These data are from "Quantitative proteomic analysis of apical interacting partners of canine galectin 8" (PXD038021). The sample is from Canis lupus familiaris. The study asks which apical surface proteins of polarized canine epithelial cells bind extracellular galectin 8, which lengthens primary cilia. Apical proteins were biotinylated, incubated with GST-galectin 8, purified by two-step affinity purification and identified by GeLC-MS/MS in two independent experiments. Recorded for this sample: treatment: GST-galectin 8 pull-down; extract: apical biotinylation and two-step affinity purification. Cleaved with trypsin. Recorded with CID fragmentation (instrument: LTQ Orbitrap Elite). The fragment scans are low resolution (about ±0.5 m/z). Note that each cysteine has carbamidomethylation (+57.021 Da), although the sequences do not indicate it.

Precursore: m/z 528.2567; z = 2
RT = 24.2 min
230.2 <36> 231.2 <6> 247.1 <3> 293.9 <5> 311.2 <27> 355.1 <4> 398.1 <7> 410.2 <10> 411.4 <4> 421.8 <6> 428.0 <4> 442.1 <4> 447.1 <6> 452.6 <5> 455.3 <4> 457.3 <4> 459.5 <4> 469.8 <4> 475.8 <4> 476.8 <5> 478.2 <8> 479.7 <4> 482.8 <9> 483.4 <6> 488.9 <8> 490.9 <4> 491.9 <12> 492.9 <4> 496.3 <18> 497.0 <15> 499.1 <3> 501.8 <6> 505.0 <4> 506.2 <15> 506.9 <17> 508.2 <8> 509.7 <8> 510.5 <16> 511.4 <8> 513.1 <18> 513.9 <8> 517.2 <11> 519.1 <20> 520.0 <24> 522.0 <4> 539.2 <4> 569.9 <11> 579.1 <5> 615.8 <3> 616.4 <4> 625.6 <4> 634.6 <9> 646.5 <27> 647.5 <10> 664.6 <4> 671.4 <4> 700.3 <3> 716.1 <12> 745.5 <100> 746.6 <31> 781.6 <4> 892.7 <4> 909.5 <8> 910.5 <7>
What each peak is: y4 at 517.2 | y5 at 646.5 | y6 at 745.5 | b2 at 311.2 | b3 at 410.2 | b4 at 539.2 | b6 at 781.6 | b7 at 909.5 | y5 M+1 at 647.5 | y6 M+1 at 746.6
Ranking:
  YM(ox)VEELQK: 98%
Modified residues: oxidation on M2; Chemical formula: C46H74N10O16S; Bond coverage: 5 of 7; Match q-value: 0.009; Observed mass: 1054.499 Da; Order not fixed by the main ion series: Y1-M2, E5-L6